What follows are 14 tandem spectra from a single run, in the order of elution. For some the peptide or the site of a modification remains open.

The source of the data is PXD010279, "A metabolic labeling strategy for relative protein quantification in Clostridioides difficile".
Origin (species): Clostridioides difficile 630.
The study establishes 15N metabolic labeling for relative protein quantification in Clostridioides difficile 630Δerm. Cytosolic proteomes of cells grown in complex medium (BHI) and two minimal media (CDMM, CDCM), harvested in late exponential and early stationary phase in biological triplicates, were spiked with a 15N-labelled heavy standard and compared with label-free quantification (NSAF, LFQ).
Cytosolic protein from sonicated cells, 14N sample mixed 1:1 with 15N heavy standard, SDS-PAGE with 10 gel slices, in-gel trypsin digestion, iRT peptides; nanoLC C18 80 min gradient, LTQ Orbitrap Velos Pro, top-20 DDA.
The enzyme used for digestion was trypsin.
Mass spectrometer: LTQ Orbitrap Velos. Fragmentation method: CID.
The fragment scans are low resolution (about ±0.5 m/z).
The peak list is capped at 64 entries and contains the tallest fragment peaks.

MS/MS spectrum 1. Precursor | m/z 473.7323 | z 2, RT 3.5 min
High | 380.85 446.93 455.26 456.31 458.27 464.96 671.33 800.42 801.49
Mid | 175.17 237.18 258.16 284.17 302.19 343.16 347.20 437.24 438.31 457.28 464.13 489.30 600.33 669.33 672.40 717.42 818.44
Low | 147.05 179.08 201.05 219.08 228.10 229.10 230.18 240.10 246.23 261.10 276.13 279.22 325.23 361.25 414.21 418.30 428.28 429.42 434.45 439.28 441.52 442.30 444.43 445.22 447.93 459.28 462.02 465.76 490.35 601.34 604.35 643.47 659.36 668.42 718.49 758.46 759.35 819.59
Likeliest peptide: ADRDAAAEK (secure)
Fragment matches: y1 at 147.05 | y2 at 276.13 | y3 at 347.20 | y4 at 418.30 | y5 at 489.30 | y6 at 604.35 | y7²⁺ at 380.85 | y8²⁺ at 438.31 | b3 at 343.16 | b4 at 458.27 | b6 at 600.33 | b7 at 671.33 | b8 at 800.42 | y2-H2O at 258.16 | y8-H2O²⁺ at 429.42 | b3-H2O at 325.23 | p-H2O²⁺ at 464.96 | b4+i at 459.28 | y5+i at 490.35 | b6+i at 601.34 | b7+i at 672.40 | b8+i at 801.49

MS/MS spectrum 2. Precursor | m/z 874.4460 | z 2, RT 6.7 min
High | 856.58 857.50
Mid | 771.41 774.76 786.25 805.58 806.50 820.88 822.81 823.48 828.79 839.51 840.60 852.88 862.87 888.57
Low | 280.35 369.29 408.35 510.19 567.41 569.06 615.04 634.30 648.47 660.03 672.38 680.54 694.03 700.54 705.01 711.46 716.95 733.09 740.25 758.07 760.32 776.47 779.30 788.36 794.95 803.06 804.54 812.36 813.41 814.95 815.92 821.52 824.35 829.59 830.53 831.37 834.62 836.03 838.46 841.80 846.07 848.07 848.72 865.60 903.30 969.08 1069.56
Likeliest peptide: not identified

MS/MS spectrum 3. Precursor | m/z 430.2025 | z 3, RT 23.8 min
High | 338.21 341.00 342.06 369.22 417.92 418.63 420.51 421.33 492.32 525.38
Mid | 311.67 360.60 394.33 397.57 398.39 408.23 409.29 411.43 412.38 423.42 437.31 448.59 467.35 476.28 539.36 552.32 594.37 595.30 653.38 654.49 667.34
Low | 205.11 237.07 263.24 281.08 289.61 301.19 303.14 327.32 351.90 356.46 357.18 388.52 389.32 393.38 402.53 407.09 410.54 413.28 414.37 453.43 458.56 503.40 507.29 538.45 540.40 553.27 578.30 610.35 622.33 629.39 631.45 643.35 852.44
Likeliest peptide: IHENQDDVYR (favoured)
Fragment matches: y2 at 338.21 | y3 at 437.31 | y4 at 552.32 | y5 at 667.34 | y6²⁺ at 398.39 | b5 at 622.33 | b5²⁺ at 311.67 | b6²⁺ at 369.22 | b7 at 852.44 | b7-H2O²⁺ at 417.92 | b8-H2O²⁺ at 467.35 | b8²⁺ or b4-H2O at 476.28 | y4+i at 553.27

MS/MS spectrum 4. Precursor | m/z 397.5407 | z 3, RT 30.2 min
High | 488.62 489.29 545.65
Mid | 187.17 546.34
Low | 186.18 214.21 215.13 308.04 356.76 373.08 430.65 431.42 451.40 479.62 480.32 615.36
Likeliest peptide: TLDEVGSWKR (favoured)
Fragment matches: y3 at 489.29 | y7²⁺ at 431.42 | y8²⁺ at 488.62 | y9²⁺ at 545.65 | b2 at 215.13 | y8-H2O²⁺ at 479.62 | a2 at 187.17

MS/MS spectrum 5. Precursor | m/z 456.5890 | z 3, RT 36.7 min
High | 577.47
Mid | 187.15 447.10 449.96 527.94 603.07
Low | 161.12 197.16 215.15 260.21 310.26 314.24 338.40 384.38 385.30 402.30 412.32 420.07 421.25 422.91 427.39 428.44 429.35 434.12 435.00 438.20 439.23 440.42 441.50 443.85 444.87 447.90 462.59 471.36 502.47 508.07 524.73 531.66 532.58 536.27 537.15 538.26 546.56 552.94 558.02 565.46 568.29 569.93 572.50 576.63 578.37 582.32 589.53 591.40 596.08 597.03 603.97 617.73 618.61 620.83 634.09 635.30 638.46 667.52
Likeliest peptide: TLVIQEEHGTLK (probable)
Fragment matches: y2 at 260.21 | y9²⁺ at 527.94 | y10²⁺ at 577.47 | y11²⁺ at 634.09 | b2 at 215.15 | b3 at 314.24 | b2-H2O at 197.16 | a2 at 187.15

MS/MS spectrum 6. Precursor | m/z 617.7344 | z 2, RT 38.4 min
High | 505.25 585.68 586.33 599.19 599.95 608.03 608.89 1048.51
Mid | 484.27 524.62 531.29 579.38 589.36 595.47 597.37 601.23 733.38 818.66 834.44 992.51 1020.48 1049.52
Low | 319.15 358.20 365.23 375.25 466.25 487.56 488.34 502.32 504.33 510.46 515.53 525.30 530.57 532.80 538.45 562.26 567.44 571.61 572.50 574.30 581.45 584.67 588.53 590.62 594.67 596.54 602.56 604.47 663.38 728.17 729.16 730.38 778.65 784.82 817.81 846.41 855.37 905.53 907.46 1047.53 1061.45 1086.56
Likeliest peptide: none found

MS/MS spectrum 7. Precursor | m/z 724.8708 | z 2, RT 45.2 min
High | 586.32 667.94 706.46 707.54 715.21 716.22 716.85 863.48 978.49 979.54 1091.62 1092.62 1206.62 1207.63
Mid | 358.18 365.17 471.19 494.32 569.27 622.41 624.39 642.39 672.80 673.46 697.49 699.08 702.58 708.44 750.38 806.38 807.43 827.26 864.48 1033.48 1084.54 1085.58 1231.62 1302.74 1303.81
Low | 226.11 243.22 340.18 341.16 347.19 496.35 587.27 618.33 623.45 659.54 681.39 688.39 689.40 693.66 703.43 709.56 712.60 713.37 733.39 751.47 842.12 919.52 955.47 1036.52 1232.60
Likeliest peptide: NKDIDLQQEFAK (secure)
Fragment matches: y3 at 365.17 | y4 at 494.32 | y5 at 622.41 | y6 at 750.38 | y7 at 863.48 | y8 at 978.49 | y9 at 1091.62 | y10 at 1206.62 | y11²⁺ at 667.94 | b2 at 243.22 | b3 at 358.18 | b4 at 471.19 | b5 at 586.32 | b8 at 955.47 | b9 at 1084.54 | b10 at 1231.62 | b11 at 1302.74 | y3-H2O at 347.19 | y6-NH3 at 733.39 | b2-NH3 at 226.11 | b3-H2O at 340.18 | b5-NH3 at 569.27 | b6-H2O at 681.39 | p-H2O²⁺ at 716.22 | p-NH3²⁺ at 716.85 | b5+i at 587.27 | y5+i at 623.45 | y6+i at 751.47 | y7+i at 864.48 | y8+i at 979.54 | b9+i at 1085.58 | y9+i at 1092.62 | y10+i at 1207.63 | b10+i at 1232.60 | b11+i at 1303.81

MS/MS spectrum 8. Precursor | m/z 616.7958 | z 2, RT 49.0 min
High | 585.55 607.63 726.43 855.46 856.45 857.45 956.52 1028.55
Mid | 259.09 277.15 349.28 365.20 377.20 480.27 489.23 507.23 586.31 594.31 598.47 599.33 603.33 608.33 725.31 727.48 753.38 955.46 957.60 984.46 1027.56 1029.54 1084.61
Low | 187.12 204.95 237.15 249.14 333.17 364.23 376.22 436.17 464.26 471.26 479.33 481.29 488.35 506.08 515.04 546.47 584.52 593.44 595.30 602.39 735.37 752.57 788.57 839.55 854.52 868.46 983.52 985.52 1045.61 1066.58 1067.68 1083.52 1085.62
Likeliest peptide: none found

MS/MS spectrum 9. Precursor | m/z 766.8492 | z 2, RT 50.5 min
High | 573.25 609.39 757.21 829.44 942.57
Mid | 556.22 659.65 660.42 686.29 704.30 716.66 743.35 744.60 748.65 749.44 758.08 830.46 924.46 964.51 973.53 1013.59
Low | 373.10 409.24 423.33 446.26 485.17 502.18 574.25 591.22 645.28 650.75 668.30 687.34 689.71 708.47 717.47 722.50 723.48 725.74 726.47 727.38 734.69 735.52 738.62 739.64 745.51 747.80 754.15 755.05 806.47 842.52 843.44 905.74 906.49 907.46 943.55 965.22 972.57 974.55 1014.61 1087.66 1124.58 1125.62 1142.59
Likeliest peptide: ENM(+15.99)EALGYGEYLK (secure)
Fragment matches: y3 at 423.33 | y5 at 609.39 | y7 at 829.44 | y8 at 942.57 | y9 at 1013.59 | y10 at 1142.59 | b5 at 591.22 | b6 at 704.30 | b8 at 924.46 | y10-H2O at 1124.58 | b3-H2O at 373.10 | b4-H2O at 502.18 | b5-H2O at 573.25 | b6-H2O at 686.29 | b7-H2O at 743.35 | b8-H2O at 906.49 | b9-NH3 at 964.51 | y7+i at 830.46 | y8+i at 943.55 | y9+i at 1014.61

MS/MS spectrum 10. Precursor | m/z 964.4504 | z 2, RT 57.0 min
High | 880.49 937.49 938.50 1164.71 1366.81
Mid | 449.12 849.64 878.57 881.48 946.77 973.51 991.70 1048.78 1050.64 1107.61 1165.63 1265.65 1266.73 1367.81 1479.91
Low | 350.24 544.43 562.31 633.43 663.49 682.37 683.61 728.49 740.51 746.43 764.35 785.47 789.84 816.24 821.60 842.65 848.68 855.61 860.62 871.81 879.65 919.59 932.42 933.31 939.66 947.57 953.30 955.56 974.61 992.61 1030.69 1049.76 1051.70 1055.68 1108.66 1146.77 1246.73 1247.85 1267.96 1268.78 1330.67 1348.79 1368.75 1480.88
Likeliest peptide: SDFVITTGGLGPTGDDM(+15.99)TK (secure)
Fragment matches: y6 at 682.37 | y8 at 880.49 | y9 at 937.49 | y10 at 1050.64 | y11 at 1107.61 | y12 at 1164.71 | y13 at 1265.65 | y13²⁺ at 633.43 | y14 at 1366.81 | y15 at 1479.91 | y15²⁺ at 740.51 | b3 at 350.24 | b4 at 449.12 | b5 at 562.31 | b6 at 663.49 | b7 at 764.35 | b8 at 821.60 | b9 at 878.57 | b10 at 991.70 | b11 at 1048.78 | b13 at 1246.73 | y9-H2O at 919.59 | y12-H2O at 1146.77 | y14-H2O at 1348.79 | b5-H2O at 544.43 | b7-H2O at 746.43 | b9-H2O at 860.62 | b10-H2O at 973.51 | b11-H2O at 1030.69 | p-H2O²⁺ at 955.56 | b9+i at 879.65 | y8+i at 881.48 | y9+i at 938.50 | b10-H2O+i at 974.61 | b10+i at 992.61 | b11+i at 1049.76 | y10+i at 1051.70 | y11+i at 1108.66 | y12+i at 1165.63 | b13+i at 1247.85 | y13+i at 1266.73 | y14+i at 1367.81 | y15+i at 1480.88

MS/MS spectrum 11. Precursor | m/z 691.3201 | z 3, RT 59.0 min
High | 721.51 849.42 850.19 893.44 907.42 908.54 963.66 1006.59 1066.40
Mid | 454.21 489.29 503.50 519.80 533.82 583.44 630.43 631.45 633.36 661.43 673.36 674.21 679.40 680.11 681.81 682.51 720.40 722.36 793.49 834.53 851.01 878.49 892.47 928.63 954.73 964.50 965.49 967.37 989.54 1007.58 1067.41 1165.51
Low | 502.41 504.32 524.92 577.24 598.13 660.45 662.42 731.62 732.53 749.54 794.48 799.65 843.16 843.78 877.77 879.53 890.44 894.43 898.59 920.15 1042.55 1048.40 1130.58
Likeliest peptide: SETSGDQM(+15.99)DVVNYQELLK (secure)
Fragment matches: y4 at 502.41 | y5 at 630.43 | y6 at 793.49 | y7 at 907.42 | y8 at 1006.59 | y14²⁺ at 834.53 | y15²⁺ at 877.77 | y16²⁺ at 928.63 | b6 at 577.24 | b9 at 967.37 | b10 at 1066.40 | b10²⁺ at 533.82 | b11 at 1165.51 | b11²⁺ at 583.44 | b17²⁺ at 963.66 | y8-NH3 at 989.54 | b10-H2O at 1048.40 | b10-H2O²⁺ at 524.92 | y6+i at 794.48 | y7+i at 908.54 | y8+i at 1007.58 | b10+i at 1067.41

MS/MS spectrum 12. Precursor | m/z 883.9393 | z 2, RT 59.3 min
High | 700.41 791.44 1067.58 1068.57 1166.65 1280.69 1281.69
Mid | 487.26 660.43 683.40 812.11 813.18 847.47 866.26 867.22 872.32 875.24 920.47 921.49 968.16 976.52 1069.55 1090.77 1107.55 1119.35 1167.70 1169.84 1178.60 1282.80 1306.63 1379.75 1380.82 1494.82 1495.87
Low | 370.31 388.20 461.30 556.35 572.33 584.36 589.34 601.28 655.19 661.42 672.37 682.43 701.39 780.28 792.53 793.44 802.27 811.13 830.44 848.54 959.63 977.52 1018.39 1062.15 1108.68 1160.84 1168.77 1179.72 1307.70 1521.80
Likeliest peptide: SGKDVNVFEMAQSQVK (secure)
Fragment matches: y4 at 461.30 | y5 at 589.34 | y6 at 660.43 | y7 at 791.44 | y8 at 920.47 | y9 at 1067.58 | y10 at 1166.65 | y11 at 1280.69 | y12 at 1379.75 | y13 at 1494.82 | y14²⁺ at 812.11 | b4 at 388.20 | b5 at 487.26 | b6 at 601.28 | b7 at 700.41 | b8 at 847.47 | b9 at 976.52 | b10 at 1107.55 | b11 at 1178.60 | b12 at 1306.63 | b14 at 1521.80 | y5-NH3 at 572.33 | b4-H2O at 370.31 | b6-NH3 at 584.36 | b7-H2O at 682.43 | b7-NH3 at 683.40 | b8-NH3 at 830.44 | b9-NH3 at 959.63 | a7 at 672.37 | p-H2O²⁺ at 875.24 | y6+i at 661.42 | b7+i at 701.39 | y7+i at 792.53 | b8+i at 848.54 | y8+i at 921.49 | b9+i at 977.52 | y9+i at 1068.57 | b10+i at 1108.68 | y10+i at 1167.70 | b11+i at 1179.72 | y11+i at 1281.69 | b12+i at 1307.70 | y12+i at 1380.82 | y13+i at 1495.87

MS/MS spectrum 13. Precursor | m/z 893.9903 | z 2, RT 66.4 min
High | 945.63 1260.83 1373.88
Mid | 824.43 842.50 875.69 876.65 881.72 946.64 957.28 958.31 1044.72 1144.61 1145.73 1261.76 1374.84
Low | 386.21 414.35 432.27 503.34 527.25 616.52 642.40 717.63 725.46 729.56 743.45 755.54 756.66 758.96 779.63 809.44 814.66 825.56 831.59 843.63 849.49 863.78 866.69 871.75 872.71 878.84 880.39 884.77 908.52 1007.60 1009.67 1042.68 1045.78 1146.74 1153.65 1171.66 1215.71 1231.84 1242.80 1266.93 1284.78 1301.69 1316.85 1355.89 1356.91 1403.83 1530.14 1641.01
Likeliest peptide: WAGVIDTVGGNTLATAIK (secure)
Fragment matches: y4 at 432.27 | y5 at 503.34 | y6 at 616.52 | y7 at 717.63 | y8 at 831.59 | y10 at 945.63 | y11 at 1044.72 | y12 at 1145.73 | y13 at 1260.83 | y14 at 1373.88 | b4 at 414.35 | b5 at 527.25 | b6 at 642.40 | b7 at 743.45 | b8 at 842.50 | b12 at 1171.66 | b13 at 1284.78 | b17 at 1641.01 | y13-H2O at 1242.80 | b7-H2O at 725.46 | b8-H2O at 824.43 | b12-H2O at 1153.65 | a4 at 386.21 | a11 at 1042.68 | b8-H2O+i at 825.56 | b8+i at 843.63 | y10+i at 946.64 | y11+i at 1045.78 | y12+i at 1146.74 | y13+i at 1261.76 | y14+i at 1374.84

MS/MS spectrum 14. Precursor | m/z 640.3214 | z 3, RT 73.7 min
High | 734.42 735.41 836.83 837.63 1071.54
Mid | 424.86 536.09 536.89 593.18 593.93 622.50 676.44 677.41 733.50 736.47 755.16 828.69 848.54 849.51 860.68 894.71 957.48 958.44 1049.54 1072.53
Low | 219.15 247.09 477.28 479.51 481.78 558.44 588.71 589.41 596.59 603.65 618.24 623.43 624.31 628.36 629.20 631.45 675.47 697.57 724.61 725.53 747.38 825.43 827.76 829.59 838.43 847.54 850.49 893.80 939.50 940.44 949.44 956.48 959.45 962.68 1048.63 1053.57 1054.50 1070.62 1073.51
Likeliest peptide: M(+15.99)DNSRDLNLDGIIAEVK (outside chance)
Fragment matches: y9 at 957.48 | y9²⁺ at 479.51 | y10 at 1071.54 | y11²⁺ at 593.18 | b7 at 848.54 | b7²⁺ at 424.86 | b8²⁺ at 481.78 | b11²⁺ at 624.31 | b15²⁺ at 837.63 | y10+i at 1072.53